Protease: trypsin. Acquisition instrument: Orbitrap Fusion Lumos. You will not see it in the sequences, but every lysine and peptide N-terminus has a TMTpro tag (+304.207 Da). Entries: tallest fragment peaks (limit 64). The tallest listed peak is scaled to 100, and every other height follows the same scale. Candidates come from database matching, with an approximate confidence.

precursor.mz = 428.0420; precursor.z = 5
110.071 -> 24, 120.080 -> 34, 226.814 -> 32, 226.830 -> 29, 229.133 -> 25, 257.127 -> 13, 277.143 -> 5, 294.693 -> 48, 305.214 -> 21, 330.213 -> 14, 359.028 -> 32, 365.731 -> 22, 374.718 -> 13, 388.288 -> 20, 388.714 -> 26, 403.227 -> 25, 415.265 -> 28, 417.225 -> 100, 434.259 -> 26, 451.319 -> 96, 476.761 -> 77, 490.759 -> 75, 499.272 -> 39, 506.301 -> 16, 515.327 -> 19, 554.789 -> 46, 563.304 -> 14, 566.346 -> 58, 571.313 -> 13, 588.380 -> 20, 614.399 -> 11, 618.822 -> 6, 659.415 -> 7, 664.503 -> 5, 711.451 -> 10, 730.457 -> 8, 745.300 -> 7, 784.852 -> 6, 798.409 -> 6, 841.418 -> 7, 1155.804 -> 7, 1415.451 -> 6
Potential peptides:
#1 ERGEGFQQAVAAHK: 99%
Monoisotopic mass: 2135.1733 Da | Mass error: +0.2 ppm | Precursor neutral mass: 2135.174 Da
Fragment assignments:
110.071 -> 24 "immonium H", 120.080 -> 34 "immonium F", 226.814 -> 32 "none", 226.830 -> 29 "none", 229.133 -> 25 "none", 257.127 -> 13 "none", 277.143 -> 5 "none", 294.693 -> 48 "y2++", 305.214 -> 21 "whole tag", 330.213 -> 14 "y3++", 359.028 -> 32 "none", 365.731 -> 22 "y4++", 374.718 -> 13 "none", 388.288 -> 20 "none", 388.714 -> 26 "b4++", 403.227 -> 25 "none", 415.265 -> 28 "y5++", 417.225 -> 100 "b5++", 434.259 -> 26 "b1+", 451.319 -> 96 "y1+", 476.761 -> 77 "none", 490.759 -> 75 "b6++", 499.272 -> 39 "none", 506.301 -> 16 "y7-NH3++", 515.327 -> 19 "none", 554.789 -> 46 "b7++", 563.304 -> 14 "none", 566.346 -> 58 "none", 571.313 -> 13 "none", 588.380 -> 20 "y2+", 614.399 -> 11 "none", 618.822 -> 6 "b8++", 659.415 -> 7 "y3+", 664.503 -> 5 "none", 711.451 -> 10 "none", 730.457 -> 8 "y4+", 745.300 -> 7 "none", 784.852 -> 6 "none", 798.409 -> 6 "none", 841.418 -> 7 "none", 1155.804 -> 7 "none", 1415.451 -> 6 "none"